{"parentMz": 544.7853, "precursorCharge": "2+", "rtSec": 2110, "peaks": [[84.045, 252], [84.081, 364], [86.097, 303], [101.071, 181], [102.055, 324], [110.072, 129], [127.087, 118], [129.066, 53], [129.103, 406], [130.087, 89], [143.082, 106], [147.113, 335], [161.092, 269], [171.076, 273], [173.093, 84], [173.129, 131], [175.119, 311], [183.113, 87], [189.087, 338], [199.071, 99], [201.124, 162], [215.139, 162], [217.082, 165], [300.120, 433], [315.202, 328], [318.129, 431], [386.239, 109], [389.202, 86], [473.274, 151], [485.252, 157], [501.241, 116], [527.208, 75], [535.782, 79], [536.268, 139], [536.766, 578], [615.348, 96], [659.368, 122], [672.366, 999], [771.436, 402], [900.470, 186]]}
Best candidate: TSQ[Deamidated]VGAASAPAK
Conf.: secure
Close rivals: n/a
Mods: deamidation on Q3 | Monoisotopic mass: 1087.5510 Da | Precursor mass error: +4.7 ppm | Intensity explained: 69% | Protein match: Treacle protein (TCOF1, Q13428) | Protein's organism: Homo sapiens | Order not fixed by the main ion series: T1-S2, P10-A11
Peak identities:
84.081 immonium K-NH3
101.071 int(GA-CO)
129.066 int(GA)
129.103 y1-H2O
130.087 y1-NH3
143.082 int(AA)
147.113 y1
161.092 a2
171.076 b2-H2O
189.087 b2
199.071 int(SQ[Deamidated]-H2O)
201.124 y2-NH3
217.082 int(SQ[Deamidated])
300.120 b3-H2O
315.202 y3
318.129 b3
386.239 y4
473.274 y5
485.252 y11-H2O^2+
535.782 parent-H2O^2+
536.268 parent-NH3^2+
615.348 y7
672.366 y8
771.436 y9
900.470 y10

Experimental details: This one is from Homo sapiens. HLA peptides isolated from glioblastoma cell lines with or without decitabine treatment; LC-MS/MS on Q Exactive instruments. Conditions of this sample: material: glioblastoma cell line cells. Fragmentation = HCD.